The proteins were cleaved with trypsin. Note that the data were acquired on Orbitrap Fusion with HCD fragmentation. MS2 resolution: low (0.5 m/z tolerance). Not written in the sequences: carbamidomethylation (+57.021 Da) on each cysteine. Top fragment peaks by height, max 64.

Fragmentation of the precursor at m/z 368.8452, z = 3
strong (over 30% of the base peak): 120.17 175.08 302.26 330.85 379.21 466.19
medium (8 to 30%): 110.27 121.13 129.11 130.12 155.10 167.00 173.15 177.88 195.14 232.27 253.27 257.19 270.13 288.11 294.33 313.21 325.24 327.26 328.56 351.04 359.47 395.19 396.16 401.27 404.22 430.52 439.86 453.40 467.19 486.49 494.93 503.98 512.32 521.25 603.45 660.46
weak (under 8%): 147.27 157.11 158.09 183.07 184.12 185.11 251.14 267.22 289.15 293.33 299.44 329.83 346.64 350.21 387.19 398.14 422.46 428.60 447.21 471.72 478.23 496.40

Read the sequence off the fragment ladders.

The precursor appears at m/z 368.8452 with charge 3+; its neutral mass is 1103.514 Da.

y ladder, starting at 19.018 for water plus a proton, read from the C-terminus:
y1 175.08: +156.06 = R
y2 232.27: +57.19 = G
y3 395.19: +162.92 = Y
y4 466.19: +71.00 = A
y5 603.45: +137.26 = H
y6 660.46: +57.01 = G
Mass difference, last y ion to MH+: 444.06 = residues not identified by this step

Combined: <gap 444.06>GHAYGR. These steps give only the mass of each gap.

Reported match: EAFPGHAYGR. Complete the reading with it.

444.06 Da is EAFP, whose residues add up to 444.201.
The whole peptide comes to 1103.515 Da, against 1103.514 measured.

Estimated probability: 99%
Marked peaks:
- 120.17: immonium F
- 157.11: y1-H2O
- 158.09: y1-NH3
- 173.15: a2
- 175.08: y1
- 183.07: b2-H2O
- 232.27: y2
- 302.26: y5 2+
- 330.85: y6 2+
- 379.21: y7 2+
- 395.19: y3
- 466.19: y4
- 467.19: y4 iso1
- 603.45: y5
- 660.46: y6